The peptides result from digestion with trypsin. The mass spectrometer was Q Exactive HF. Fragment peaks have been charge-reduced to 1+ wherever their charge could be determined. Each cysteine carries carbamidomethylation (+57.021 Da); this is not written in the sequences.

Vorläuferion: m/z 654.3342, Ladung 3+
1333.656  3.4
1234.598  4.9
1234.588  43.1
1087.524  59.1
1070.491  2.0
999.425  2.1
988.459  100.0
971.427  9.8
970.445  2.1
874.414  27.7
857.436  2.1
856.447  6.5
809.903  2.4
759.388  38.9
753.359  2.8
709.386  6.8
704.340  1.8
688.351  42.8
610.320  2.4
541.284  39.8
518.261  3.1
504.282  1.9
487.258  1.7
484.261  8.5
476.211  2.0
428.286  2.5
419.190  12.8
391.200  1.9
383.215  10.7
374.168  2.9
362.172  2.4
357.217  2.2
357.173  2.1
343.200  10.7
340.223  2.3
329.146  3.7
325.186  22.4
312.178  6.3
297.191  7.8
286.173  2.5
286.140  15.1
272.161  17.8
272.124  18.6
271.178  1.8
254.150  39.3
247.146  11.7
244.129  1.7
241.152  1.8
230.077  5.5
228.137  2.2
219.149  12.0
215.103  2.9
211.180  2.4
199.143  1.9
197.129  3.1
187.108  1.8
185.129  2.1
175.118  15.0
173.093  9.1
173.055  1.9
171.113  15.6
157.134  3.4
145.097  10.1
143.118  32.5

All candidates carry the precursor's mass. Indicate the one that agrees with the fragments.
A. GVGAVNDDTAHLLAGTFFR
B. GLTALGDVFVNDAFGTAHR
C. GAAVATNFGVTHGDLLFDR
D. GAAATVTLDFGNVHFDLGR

Answer: B (GLTALGDVFVNDAFGTAHR). The counts of b and y ions that match are 1 for A, 17 for B, 1 for C and 1 for D.

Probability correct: 99%
Fragment assignments: 988.459 is y9, 1087.524 is y10, 688.351 is y6, 541.284 is y5, 254.150 is b3-H2O, 759.388 is y7, 143.118 is a2, 874.414 is y8, 325.186 is b4-H2O, 272.124 is int. GDV, 272.161 is b3, 171.113 is b2, 286.140 is int. LGD, 175.118 is y1, 419.190 is int. GDVF, 219.149 is int. VF-CO, 247.146 is int. VF, 383.215 is y3, 343.200 is b4, 145.097 is int. TA-CO, 971.427 is y9-NH3, 173.093 is int. TA, 484.261 is y4, 709.386 is b8-H2O, 856.447 is b9-H2O, 312.178 is y2, 230.077 is int. ND, 1234.598 is y11, 329.146 is int. VND, 157.134 is int. AL-CO, 1333.656 is y12, 215.103 is int. DV, 753.359 is y14(2+), 362.172 is int. DVF, 809.903 is y15(2+), 610.320 is b7-H2O, 185.129 is int. AL, 970.445 is y9-H2O, 476.211 is int. FVND, 1070.491 is y10-NH3, 173.055 is int. GD, 187.108 is int. DV-CO